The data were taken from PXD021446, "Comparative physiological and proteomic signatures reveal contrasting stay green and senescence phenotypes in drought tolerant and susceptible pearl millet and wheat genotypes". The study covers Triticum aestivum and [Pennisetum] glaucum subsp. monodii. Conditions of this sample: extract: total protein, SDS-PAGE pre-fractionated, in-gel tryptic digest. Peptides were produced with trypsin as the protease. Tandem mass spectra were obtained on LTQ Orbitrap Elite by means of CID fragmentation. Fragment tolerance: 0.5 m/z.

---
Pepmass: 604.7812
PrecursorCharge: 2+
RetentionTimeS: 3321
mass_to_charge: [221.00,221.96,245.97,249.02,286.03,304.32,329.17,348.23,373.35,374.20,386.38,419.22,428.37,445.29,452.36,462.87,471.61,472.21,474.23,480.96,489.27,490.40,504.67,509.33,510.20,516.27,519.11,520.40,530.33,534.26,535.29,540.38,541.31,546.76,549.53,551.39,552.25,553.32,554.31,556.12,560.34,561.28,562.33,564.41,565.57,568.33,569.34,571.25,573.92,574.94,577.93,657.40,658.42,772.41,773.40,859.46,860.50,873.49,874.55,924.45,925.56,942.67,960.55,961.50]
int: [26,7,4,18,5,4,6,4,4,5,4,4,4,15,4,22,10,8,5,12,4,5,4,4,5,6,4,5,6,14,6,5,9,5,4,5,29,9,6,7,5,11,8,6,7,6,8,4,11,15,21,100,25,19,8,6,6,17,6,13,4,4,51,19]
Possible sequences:
1) TFSTDPDAGAAR	very high
PTMs: none; Elemental formula: C50H77N15O20; Theoretical neutral mass: 1207.5469 Da; Precursor error: +0.8 ppm; Share of listed intensity explained: 51%; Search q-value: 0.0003; From protein: Uncharacterized protein (A0A3B6TW45); Precursor neutral mass: 1207.548 Da
Fragment annotation: 657.40 -> y7; 960.55 -> y10; 552.25 -> b5; 658.42 -> y7 M+1; 961.50 -> y10 M+1; 772.41 -> y8; 249.02 -> b2; 873.49 -> y9; 445.29 -> y5; 534.26 -> b5-H2O; 480.96 -> y10 2+; 553.32 -> b5 M+1; 773.40 -> y8 M+1; 329.17 -> y7 2+; 560.34 -> y6; 374.20 -> y4; 419.22 -> b4-H2O